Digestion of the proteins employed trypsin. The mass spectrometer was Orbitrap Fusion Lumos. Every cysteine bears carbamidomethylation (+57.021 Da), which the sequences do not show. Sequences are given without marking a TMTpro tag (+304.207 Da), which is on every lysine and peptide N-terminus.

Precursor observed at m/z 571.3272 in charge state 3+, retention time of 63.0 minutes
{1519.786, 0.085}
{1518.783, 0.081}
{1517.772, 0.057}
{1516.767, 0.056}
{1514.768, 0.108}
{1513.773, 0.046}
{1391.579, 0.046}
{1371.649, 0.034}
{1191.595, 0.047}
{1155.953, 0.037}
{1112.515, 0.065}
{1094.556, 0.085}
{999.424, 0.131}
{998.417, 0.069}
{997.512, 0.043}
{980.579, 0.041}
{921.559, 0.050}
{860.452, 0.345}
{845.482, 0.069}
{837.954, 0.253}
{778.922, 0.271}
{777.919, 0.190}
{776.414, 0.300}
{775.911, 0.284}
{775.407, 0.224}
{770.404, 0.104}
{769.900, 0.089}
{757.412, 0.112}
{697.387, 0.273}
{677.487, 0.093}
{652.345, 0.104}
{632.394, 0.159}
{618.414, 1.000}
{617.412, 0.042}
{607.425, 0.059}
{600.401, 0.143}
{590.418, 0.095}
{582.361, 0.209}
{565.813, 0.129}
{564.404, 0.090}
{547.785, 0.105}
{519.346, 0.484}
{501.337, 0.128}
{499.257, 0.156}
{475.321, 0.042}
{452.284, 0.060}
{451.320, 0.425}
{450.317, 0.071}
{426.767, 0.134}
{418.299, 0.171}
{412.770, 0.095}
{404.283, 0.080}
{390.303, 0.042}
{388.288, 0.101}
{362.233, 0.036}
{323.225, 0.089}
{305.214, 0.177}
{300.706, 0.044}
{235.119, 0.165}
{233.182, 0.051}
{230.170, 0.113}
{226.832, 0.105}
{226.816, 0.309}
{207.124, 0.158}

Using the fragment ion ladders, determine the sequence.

The precursor's neutral mass is 1710.960 Da, given m/z 571.3272 and charge 3+.

y ions, from the C-terminus, starting at water plus a proton (19.018):
y1 451.320: +432.302 = K(+304.21)
y2 582.361: +131.041 = M
y3 697.387: +115.026 = D
y4 860.452: +163.065 = Y
y5 997.512: +137.060 = H
y6 1094.556: +97.044 = P
MH+ exceeds the last y ion by 617.41, corresponding to an open gap

b ions in order from the N-terminus, measured from a proton (1.007):
b1 418.299: +417.292 = L/I with the terminal +304.21
b2 519.346: +101.047 = T
b3 618.414: +99.068 = V

matched_peptide = LTVPHYDMK; calculated_mass = 1710.962 Da. Caveat: nothing in these steps tells L from I.

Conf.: 0.99
Fragment ions: y1 (451.32), y2 (582.36), y3 (697.39), y4 (860.45), y5 (997.51), y5++ (499.26), y6 (1094.56), y6++ (547.79), b1 (418.30), b2 (519.35), b3 (618.41), b5++ (426.77), b7++ (565.81), b2-H2O (501.34), b3-H2O (600.40), a1 (390.30), a3 (590.42), internal PH-CO (207.12), internal PH (235.12), cleaved tag (305.21)